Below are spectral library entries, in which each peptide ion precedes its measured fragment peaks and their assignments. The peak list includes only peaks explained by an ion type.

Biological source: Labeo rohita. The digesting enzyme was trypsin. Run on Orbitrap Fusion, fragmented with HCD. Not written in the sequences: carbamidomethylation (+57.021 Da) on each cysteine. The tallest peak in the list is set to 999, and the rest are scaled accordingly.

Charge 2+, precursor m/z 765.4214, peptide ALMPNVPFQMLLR
104.052, 102 [M immonium]
120.080, 95 [F immonium]
157.132, 124 [a2]
175.117, 44 [y1]
184.106, 26 [internal PN-CO]
185.127, 246 [b2]
212.101, 439 [internal PN]
311.169, 287 [internal PNV]
343.140, 53 [internal MPN]
442.208, 47 [internal MPNV]
452.754, 85 [y7^2+]
502.290, 49 [y8^2+]
607.833, 118 [y10^2+]
807.447, 37 [y6]
904.500, 999 [y7]
1003.568, 106 [y8]
1117.614, 83 [y9]
1214.661, 578 [y10]
1345.711, 34 [y11]
Confidence: 99%